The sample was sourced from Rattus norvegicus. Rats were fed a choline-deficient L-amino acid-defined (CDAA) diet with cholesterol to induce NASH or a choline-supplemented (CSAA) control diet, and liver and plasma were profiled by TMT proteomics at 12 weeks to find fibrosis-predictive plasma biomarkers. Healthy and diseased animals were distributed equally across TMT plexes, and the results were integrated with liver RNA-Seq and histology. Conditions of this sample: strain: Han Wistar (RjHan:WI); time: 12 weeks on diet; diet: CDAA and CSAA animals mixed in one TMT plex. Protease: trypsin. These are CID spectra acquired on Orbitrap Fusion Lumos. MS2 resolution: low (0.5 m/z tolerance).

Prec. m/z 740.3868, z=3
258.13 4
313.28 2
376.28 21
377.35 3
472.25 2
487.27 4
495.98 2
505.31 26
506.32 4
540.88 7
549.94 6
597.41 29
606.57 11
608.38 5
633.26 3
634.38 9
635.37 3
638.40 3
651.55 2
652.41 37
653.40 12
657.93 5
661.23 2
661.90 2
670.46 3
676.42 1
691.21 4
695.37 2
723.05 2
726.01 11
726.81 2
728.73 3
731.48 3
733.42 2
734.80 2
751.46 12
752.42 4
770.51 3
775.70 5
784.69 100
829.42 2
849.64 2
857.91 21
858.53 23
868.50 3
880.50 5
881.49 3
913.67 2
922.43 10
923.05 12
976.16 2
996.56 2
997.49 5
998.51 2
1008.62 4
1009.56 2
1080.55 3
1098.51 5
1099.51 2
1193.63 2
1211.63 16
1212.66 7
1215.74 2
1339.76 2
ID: [TMT6plex]-SYSATEETLQEVFEK[TMT6plex]
Confidence in the match: secure
Error: -1.1 ppm; Bond coverage: 10 of 14; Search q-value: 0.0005; Neutral mass: 2218.139 Da; Termini: one end was not made by the enzyme; Order not shown by the fragments: S1-A4, T5-E6
Matched peaks:
258.13 4 n/a
313.28 2 n/a
376.28 21 y1
377.35 3 y1 iso1
472.25 2 n/a
487.27 4 y2-H2O
495.98 2 n/a
505.31 26 y2
506.32 4 y2 iso1
540.88 7 b8-H2O²⁺
549.94 6 b8²⁺
597.41 29 b9-H2O²⁺
606.57 11 b9²⁺
608.38 5 n/a
633.26 3 n/a
634.38 9 y3-H2O
635.37 3 n/a
638.40 3 b4
651.55 2 n/a
652.41 37 y3
653.40 12 y3 iso1
657.93 5 n/a
661.23 2 n/a
661.90 2 n/a
670.46 3 b10²⁺
676.42 1 n/a
691.21 4 n/a
695.37 2 n/a
723.05 2 n/a
726.01 11 b11-H2O²⁺
726.81 2 n/a
728.73 3 n/a
731.48 3 n/a
733.42 2 n/a
734.80 2 n/a
751.46 12 y4
752.42 4 y4 iso1
770.51 3 n/a
775.70 5 n/a
784.69 100 b12²⁺
829.42 2 n/a
849.64 2 n/a
857.91 21 b13²⁺
858.53 23 n/a
868.50 3 b6
880.50 5 y5
881.49 3 y5 iso1
913.67 2 n/a
922.43 10 b14²⁺
923.05 12 n/a
976.16 2 n/a
996.56 2 n/a
997.49 5 b7
998.51 2 b7 iso1
1008.62 4 y6
1009.56 2 y6 iso1
1080.55 3 b8-H2O
1098.51 5 b8
1099.51 2 b8 iso1
1193.63 2 n/a
1211.63 16 b9
1212.66 7 b9 iso1
1215.74 2 n/a
1339.76 2 b10